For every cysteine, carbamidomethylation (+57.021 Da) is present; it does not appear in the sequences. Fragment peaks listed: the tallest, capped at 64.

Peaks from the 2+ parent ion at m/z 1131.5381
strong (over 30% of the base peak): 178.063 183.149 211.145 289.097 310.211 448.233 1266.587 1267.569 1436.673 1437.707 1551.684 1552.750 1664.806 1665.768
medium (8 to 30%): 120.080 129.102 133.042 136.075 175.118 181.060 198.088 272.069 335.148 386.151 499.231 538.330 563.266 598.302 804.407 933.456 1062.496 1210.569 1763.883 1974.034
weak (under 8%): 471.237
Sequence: CQPLVLDGLGFEELQDLCR
Confidence in the match: 90%
Monoisotopic mass: 2261.0820 Da
Explained intensity: 72%
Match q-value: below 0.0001
Protein match: Troponin I, cardiac muscle (Tnni3, P23693)
Protein positions: 81-99
Observed mass: 2261.062 Da
Peaks accounted for: 120.080 -> imm(F) | 133.042 -> a1 | 175.118 -> y1 | 183.149 -> int. PL-CO | 211.145 -> int. PL | 272.069 -> b2-NH3 | 289.097 -> b2 | 310.211 -> int. PLV | 335.148 -> y2 | 386.151 -> b3 | 448.233 -> y3 | 471.237 -> a4 | 499.231 -> b4 | 538.330 -> int. PLVLD | 563.266 -> y4 | 598.302 -> b5 | 804.407 -> y6 | 933.456 -> y7 | 1062.496 -> y8 | 1266.587 -> y10 | 1436.673 -> y12 | 1551.684 -> y13 | 1664.806 -> y14 | 1763.883 -> y15 | 1974.034 -> y17

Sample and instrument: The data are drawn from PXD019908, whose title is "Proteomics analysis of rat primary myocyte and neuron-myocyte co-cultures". The sample analysed here came from Rattus norvegicus. The digestion used trypsin. Acquired on Q Exactive.